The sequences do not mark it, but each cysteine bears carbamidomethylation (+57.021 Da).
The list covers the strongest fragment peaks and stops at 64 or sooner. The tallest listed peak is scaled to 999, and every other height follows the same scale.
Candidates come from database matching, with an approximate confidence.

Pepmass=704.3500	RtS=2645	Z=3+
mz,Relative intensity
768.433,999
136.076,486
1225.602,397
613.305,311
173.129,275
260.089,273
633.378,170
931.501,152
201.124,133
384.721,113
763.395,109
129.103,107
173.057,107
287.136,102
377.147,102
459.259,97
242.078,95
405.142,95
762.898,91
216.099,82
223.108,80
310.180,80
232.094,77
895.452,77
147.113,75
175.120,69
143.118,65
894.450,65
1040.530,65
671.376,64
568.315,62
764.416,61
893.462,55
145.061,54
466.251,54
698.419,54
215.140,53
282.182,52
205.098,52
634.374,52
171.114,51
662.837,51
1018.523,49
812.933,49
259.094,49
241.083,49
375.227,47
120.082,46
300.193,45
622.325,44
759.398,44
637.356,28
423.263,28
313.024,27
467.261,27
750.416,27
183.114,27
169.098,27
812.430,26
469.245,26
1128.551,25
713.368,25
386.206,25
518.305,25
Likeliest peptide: TVTNAVVTVPAYFNDSQRQ[Deamidated] (doubtful, 30%); alternatively TVTNAVVTVPAYFN[Deamidated]DSQRQ (doubtful, 5%); alternatively SAPCRTGTLEGSRQGSPGHR (doubtful, 5%); alternatively something else (tentative, 60%)
Annotated peaks, taking the likeliest candidate:
| m/z | ion |
|---|---|
| 120.082 | immonium F |
| 136.076 | immonium Y |
| 173.129 | a2 |
| 183.114 | b2-H2O |
| 201.124 | b2 |
| 282.182 | int VVT-H2O |
| 287.136 | y2-NH3 |
| 300.193 | int VVT |
| 377.147 | int FND |
| 386.206 | int VTNA |
| 469.245 | b5-H2O |
| 568.315 | b6-H2O |
| 768.433 | b8-H2O |

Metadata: The sample material stems from Homo sapiens. Dissociation method: HCD.